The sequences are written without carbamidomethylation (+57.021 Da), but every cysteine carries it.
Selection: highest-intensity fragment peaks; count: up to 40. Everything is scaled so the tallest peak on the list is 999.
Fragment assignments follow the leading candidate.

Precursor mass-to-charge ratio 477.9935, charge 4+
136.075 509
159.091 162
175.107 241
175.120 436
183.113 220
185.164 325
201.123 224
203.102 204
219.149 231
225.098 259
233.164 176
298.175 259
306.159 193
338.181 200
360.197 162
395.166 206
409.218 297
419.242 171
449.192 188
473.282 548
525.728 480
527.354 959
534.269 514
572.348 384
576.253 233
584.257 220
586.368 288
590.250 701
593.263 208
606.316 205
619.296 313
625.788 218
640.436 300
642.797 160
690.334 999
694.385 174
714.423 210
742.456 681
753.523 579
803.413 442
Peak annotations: y1 (175.12), y3 (449.19), y3++ (225.10), y5 (619.30), y6 (690.33), y7 (803.41), y11++ (606.32), b4-H2O (395.17), int(LSH) (338.18), int(ALSH) (409.22), imm W (159.09)
What it could be:
- SSHTWVALSHIAGLCNR, 0.90
Mods: only the fixed ones; Theoretical neutral mass: 1907.9424 Da; Neutral mass: 1907.945 Da

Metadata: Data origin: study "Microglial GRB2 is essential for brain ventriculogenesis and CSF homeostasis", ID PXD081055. Taxonomy: Mus musculus. Whole brain lysed in RIPA, reduced, alkylated, chloroform/methanol precipitated, LysC/trypsin digested, C18 desalted; nanoLC (nanoACQUITY C18, 180 min gradient) on Q Exactive Plus, data-dependent top-20 HCD, label-free quantification. Experimental condition: material: whole brain; genotype: microglia-specific Grb2 knockout (Cx3cr1-Cre Grb2 fl/fl); health: hydrocephalus. enzyme=trypsin. MS2 spectra: HCD, acquired on Q Exactive Plus.